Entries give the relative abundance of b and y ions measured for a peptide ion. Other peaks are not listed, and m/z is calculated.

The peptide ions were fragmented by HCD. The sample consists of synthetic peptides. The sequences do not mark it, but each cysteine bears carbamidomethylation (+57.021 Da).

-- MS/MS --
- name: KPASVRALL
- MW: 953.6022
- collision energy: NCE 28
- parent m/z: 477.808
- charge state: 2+
# m/z	intensity	ion
132.102	0.02	y1
226.155	0.05	b2
297.192	0.01	b3
355.719	0.01	b7++
412.261	0.06	b8++
413.761	0.42	y8++
472.324	0.01	y4
571.393	0.03	y5
658.425	0.14	y6
729.462	0.30	y7
823.515	0.01	b8
826.515	1.00	y8

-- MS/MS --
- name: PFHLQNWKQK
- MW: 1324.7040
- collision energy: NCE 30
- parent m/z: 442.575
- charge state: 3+
# m/z	intensity	ion
147.113	0.72	y1
191.597	0.05	b3++
245.128	0.20	b2
275.171	0.45	y2
295.176	0.04	y4++
312.169	0.21	b5++
382.187	0.93	b3
403.266	0.39	y3
416.227	0.04	y6++
472.769	0.12	y7++
495.271	0.19	b4
526.277	0.20	b8++
541.299	1.00	y8++
589.346	0.24	y4
614.833	0.42	y9++
623.330	0.13	b5
703.389	0.35	y5
737.373	0.17	b6
831.447	0.29	y6
923.452	0.06	b7
944.531	0.40	y7

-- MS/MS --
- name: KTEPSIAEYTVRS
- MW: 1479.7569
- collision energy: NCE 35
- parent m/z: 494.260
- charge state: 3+
# m/z	intensity	ion
106.050	0.15	y1
230.150	0.04	b2
231.637	0.04	y4++
262.151	0.19	y2
272.142	0.02	b5++
313.169	0.06	y5++
328.684	0.01	b6++
359.193	0.13	b3
361.219	0.35	y3
364.203	0.03	b7++
413.209	0.01	y7++
456.245	0.02	b4
462.267	0.88	y4
510.256	0.02	b9++
543.277	0.53	b5
625.330	1.00	y5
656.361	0.50	b6
688.364	0.02	b12++
727.398	0.22	b7
754.373	0.56	y6
825.410	0.33	y7
856.441	0.16	b8
938.494	0.01	y8
1019.504	0.02	b9

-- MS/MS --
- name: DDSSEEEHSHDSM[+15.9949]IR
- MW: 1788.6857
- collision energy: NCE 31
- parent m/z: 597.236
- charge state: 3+
# m/z	intensity	ion
175.119	0.08	y1
231.061	0.63	b2
318.093	0.13	b3
431.198	0.04	y7++
499.727	0.08	y8++
522.270	0.10	y4
564.249	0.15	y9++
628.770	0.28	y10++
637.297	0.11	y5
693.291	0.42	y11++
736.807	0.81	y12++
774.356	0.15	y6
780.323	1.00	y13++
837.837	0.06	y14++
861.388	0.10	y7

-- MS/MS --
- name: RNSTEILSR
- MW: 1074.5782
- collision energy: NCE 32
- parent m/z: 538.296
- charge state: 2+
# m/z	intensity	ion
175.119	1.00	y1
262.151	0.13	y2
271.151	0.08	b2
294.640	0.02	b5++
351.182	0.03	b6++
375.235	0.09	y3
407.725	0.03	b7++
451.241	0.05	b8++
459.231	0.05	b4
488.319	0.52	y4
588.274	0.93	b5
617.362	0.09	y5
701.358	0.67	b6
718.409	0.13	y6
805.441	0.27	y7
814.442	0.49	b7
901.474	0.37	b8
919.484	0.64	y8

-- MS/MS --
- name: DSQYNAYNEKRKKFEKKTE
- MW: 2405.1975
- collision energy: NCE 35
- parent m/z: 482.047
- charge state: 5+
# m/z	intensity	ion
148.060	0.70	y1
203.066	0.27	b2
249.108	0.40	y2
331.125	0.17	b3
377.203	0.17	y3
391.208	0.05	y6++
441.270	0.16	y10+++
455.256	0.09	y7++
484.284	0.13	y11+++
494.188	0.07	b4
505.298	0.14	y4
522.298	1.00	y12+++
576.653	0.85	y13+++
597.354	0.04	y9++
600.332	0.69	y14+++
634.341	0.13	y5
638.346	0.26	y15+++
661.401	0.19	y10++
725.922	0.12	y11++
781.409	0.10	y6
782.944	0.26	y12++
864.476	0.08	y13++

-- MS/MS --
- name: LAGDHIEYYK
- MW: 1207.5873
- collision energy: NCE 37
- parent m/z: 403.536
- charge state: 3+
# m/z	intensity	ion
147.113	1.00	y1
185.128	0.11	b2
310.176	0.66	y2
426.716	0.17	y6++
473.239	0.24	y3
484.230	0.03	y7++
494.236	0.47	b5
512.740	0.06	y8++
548.259	0.02	y9++
602.282	0.18	y4
607.320	0.01	b6
715.366	0.15	y5
736.362	0.01	b7
852.425	0.04	y6
967.452	0.01	y7

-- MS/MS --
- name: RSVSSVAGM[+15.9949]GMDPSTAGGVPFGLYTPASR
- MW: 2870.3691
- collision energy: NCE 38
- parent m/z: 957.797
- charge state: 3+
# m/z	intensity	ion
175.119	0.13	y1
244.140	0.02	b2
262.151	0.04	y2
333.188	0.02	y3
343.209	0.04	b3
372.704	0.01	b8++
430.241	0.35	y4
446.221	0.02	b9++
474.732	0.01	b10++
517.273	0.07	b5
531.289	0.17	y5
554.793	0.04	y10++
597.766	0.02	b12++
616.341	0.17	b6
687.378	0.21	b7
694.352	0.26	y6
744.400	0.13	b8
807.436	0.06	y7
864.457	0.33	y8
891.435	0.04	b9
948.457	0.03	b10
1011.526	0.16	y9
1079.497	0.07	b11
1108.579	1.00	y10
1194.524	0.27	b12
1207.647	0.02	y11
1264.668	0.06	y12
1321.690	0.14	y13
1378.609	0.02	b14
1392.727	0.06	y14
1677.859	0.02	y17

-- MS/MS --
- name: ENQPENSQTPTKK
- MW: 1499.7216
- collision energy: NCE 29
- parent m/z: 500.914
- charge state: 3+
# m/z	intensity	ion
147.113	0.03	y1
237.158	0.02	y4++
244.093	0.05	b2
275.208	0.01	y2
287.682	0.01	y5++
372.151	0.03	b3
376.255	0.01	y3
395.227	0.03	y7++
452.248	0.05	y8++
473.308	0.10	y4
516.770	0.05	y9++
565.296	1.00	y10++
574.356	0.07	y5
629.325	0.02	y11++
686.347	0.01	y12++
702.414	0.02	y6
789.446	0.03	y7
903.489	0.07	y8
1032.532	0.02	y9
1129.585	0.01	y10

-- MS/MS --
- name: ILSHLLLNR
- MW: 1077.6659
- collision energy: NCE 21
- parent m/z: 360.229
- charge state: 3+
# m/z	intensity	ion
175.119	0.02	y1
201.627	0.01	y3++
226.137	0.01	b4++
227.175	0.04	b2
258.169	0.01	y4++
282.679	0.01	b5++
289.162	0.04	y2
314.711	0.01	y5++
383.240	0.35	y6++
402.246	0.15	y3
426.756	0.71	y7++
451.266	0.08	b4
483.298	1.00	y8++
515.330	0.23	y4
564.350	0.05	b5
628.414	0.24	y5
677.434	0.01	b6
765.473	0.02	y6
852.505	0.01	y7